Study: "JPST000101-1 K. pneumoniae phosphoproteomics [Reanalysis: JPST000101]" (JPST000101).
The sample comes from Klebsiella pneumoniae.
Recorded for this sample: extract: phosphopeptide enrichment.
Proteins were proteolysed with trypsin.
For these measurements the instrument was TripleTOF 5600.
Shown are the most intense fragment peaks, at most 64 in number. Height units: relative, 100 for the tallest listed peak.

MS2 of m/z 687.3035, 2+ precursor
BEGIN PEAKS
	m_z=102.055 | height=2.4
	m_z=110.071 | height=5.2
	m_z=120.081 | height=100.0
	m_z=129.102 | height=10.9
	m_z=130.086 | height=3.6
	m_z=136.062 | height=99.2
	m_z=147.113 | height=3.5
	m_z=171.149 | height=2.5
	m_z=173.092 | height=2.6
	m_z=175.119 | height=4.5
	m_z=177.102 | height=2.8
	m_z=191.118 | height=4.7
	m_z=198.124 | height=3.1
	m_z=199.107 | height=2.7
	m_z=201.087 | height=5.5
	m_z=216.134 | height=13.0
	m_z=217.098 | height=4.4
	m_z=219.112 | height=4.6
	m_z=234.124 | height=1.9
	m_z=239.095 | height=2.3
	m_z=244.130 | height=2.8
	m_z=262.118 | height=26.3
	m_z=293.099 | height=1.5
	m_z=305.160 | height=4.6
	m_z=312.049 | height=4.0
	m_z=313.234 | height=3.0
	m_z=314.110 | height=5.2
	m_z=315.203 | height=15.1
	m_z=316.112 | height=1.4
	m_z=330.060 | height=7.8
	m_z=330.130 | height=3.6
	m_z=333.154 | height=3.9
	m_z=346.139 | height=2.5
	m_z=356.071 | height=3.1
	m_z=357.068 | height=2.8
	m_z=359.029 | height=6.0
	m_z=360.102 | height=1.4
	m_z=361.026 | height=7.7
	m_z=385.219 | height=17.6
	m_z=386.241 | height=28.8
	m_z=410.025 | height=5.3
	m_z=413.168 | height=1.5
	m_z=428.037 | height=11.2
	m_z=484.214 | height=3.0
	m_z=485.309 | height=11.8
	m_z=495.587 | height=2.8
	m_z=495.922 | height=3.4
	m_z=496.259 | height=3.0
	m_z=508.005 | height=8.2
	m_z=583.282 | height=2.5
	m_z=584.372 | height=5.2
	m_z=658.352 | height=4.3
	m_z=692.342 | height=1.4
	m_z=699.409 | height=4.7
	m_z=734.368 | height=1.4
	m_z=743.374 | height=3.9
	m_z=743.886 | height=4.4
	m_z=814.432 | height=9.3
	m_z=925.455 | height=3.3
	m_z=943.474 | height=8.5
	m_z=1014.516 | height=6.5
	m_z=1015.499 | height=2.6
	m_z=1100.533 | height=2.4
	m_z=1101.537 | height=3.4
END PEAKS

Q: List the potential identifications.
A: GGFAEDDVVAVS(ph)K
Probability: 99%

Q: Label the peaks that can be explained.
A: 147.113 [y1 +K]; 314.110 [y2 +S(ph)]; 484.214 [y4 +AV]; 583.282 [y5 +V]; 262.118 [b3 +GGF]; 333.154 [b4 +A]; 129.102 [y1-H2O]; 130.086 [y1-NH3]; 216.134 [y2-H3PO4]; 315.203 [y3-H3PO4]; 386.241 [y4-H3PO4]; 485.309 [y5-H3PO4]; 584.372 [y6-H3PO4]; 814.432 [y8-H3PO4]; 943.474 [y9-H3PO4]; 1014.516 [y10-H3PO4]; 234.124 [a3]; 305.160 [a4]; 173.092 [AE-CO internal]; 191.118 [FA-CO internal]; 201.087 [AE internal]; 219.112 [FA internal]; 316.112 [AED internal]; 330.130 [DDV internal]; 360.102 [EDD internal]; 102.055 [Imm-E]; 120.081 [Imm-F]

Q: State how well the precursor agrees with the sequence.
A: A theoretical m/z of 687.3029 puts the error at +0.9 ppm.

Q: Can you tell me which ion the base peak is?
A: m/z 120.081 represents Imm-F, namely the immonium ion of phenylalanine.

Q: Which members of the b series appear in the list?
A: b3 and b4.